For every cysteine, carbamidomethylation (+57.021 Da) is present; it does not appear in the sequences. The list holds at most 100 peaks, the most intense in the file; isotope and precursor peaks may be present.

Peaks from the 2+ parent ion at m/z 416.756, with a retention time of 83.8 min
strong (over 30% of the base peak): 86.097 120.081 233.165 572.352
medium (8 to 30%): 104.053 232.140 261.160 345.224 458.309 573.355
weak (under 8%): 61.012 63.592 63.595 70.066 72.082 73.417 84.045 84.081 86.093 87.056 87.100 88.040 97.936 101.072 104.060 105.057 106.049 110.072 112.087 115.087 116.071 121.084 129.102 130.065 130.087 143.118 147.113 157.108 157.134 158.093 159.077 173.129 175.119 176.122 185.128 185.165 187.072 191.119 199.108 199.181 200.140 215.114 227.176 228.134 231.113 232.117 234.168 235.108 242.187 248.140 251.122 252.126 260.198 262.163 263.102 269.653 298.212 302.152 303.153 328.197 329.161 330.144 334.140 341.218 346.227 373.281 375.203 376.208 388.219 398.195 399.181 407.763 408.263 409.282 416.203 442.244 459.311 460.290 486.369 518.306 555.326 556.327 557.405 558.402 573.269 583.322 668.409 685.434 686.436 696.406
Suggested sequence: FLNLIGR
Conf.: 0.99
Competing matches: none found
Modified residues: none
Calculated mass: 831.4967 Da
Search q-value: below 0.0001
Neutral mass: 831.497 Da
Ions assigned: 86.097 = imm(L/I), 87.056 = imm(N), 87.100 = imm(L/I) isotope, 112.087 = imm(R-NH3), 120.081 = imm(F), 121.084 = imm(F) isotope, 157.108 = y1-H2O+, 158.093 = y1-NH3+, 175.119 = y1+, 176.122 = y1+ isotope, 199.181 = LI-CO internal, 200.140 = LN-CO internal, 215.114 = y2-NH3+, 227.176 = LI internal, 228.134 = LN internal, 232.140 = y2+, 233.165 = a2+, 234.168 = a2+ isotope, 261.160 = b2+, 262.163 = b2+ isotope, 328.197 = y3-NH3+, 341.218 = LNL internal, 345.224 = y3+, 346.227 = y3+ isotope, 375.203 = b3+, 376.208 = b3+ isotope, 458.309 = y4+, 459.311 = y4+ isotope, 555.326 = y5-NH3+, 556.327 = y5-NH3+ isotope, 572.352 = y5+, 573.355 = y5+ isotope, 668.409 = y6-NH3+, 685.434 = y6+, 686.436 = y6+ isotope

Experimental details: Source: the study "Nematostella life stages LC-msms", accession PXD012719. Organism of origin: Nematostella vectensis. Digestion protease: trypsin. Precursors were fragmented using HCD; instrument: Q Exactive.